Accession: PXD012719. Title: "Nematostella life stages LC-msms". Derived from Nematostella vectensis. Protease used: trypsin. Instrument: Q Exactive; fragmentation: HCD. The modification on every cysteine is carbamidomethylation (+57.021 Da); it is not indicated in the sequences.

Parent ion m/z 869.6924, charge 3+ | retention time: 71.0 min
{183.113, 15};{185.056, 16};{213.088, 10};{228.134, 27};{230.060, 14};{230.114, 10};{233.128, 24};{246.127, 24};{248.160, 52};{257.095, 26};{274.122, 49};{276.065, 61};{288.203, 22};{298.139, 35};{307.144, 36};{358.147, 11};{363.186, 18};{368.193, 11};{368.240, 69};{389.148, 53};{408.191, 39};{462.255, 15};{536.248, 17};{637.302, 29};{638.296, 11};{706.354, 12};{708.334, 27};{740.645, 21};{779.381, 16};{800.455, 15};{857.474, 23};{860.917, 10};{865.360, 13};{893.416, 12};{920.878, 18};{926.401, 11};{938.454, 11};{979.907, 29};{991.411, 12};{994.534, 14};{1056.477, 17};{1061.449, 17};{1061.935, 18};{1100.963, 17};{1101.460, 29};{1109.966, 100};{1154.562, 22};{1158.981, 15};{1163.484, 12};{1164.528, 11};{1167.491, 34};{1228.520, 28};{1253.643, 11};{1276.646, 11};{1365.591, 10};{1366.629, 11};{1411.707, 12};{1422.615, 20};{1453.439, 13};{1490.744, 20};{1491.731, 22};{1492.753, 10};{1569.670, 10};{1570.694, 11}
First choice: LCDPYTQCFGHGDYNAATQTCK [0.99]
Modified residues: only the fixed ones | Chemical formula: C109H159N31O38S3 | Calculated mass: 2606.0624 Da | Mass error: -2.7 ppm | Intensity explained: 52% | Cleavages seen: 17 of 21 | Protein match: EGF-like domain-containing protein (NEMVEDRAFT_v1g240820, A7RUQ1) | Protein positions: 53-74 | Organism: Nematostella vectensis | Neutral mass: 2606.055 Da | Order taken from the database: L1-C2, T6-Q7, G12-D13, C21-K22
Annotated peaks:
{183.113, 15} (?);{185.056, 16} (?);{213.088, 10} (int. DP);{228.134, 27} (?);{230.060, 14} (?);{230.114, 10} (int. TQ);{233.128, 24} (?);{246.127, 24} (a2);{248.160, 52} (?);{257.095, 26} (?);{274.122, 49} (b2);{276.065, 61} (int. CD);{288.203, 22} (?);{298.139, 35} (?);{307.144, 36} (y2);{358.147, 11} (?);{363.186, 18} (?);{368.193, 11} (?);{368.240, 69} (?);{389.148, 53} (b3);{408.191, 39} (y3);{462.255, 15} (?);{536.248, 17} (y4);{637.302, 29} (y5);{638.296, 11} (?);{706.354, 12} (?);{708.334, 27} (y6);{740.645, 21} (?);{779.381, 16} (y7);{800.455, 15} (?);{857.474, 23} (?);{860.917, 10} (?);{865.360, 13} (y15(2+));{893.416, 12} (y8);{920.878, 18} (y16-NH3(2+));{926.401, 11} (?);{938.454, 11} (?);{979.907, 29} (y17(2+));{991.411, 12} (?);{994.534, 14} (?);{1056.477, 17} (y9);{1061.449, 17} (y18(2+));{1061.935, 18} (?);{1100.963, 17} (y19-H2O(2+));{1101.460, 29} (y19-NH3(2+));{1109.966, 100} (y19(2+));{1154.562, 22} (?);{1158.981, 15} (y20-NH3(2+));{1163.484, 12} (?);{1164.528, 11} (?);{1167.491, 34} (y20(2+));{1228.520, 28} (y11);{1253.643, 11} (?);{1276.646, 11} (?);{1365.591, 10} (y12);{1366.629, 11} (?);{1411.707, 12} (?);{1422.615, 20} (y13);{1453.439, 13} (?);{1490.744, 20} (?);{1491.731, 22} (?);{1492.753, 10} (?);{1569.670, 10} (y14);{1570.694, 11} (?)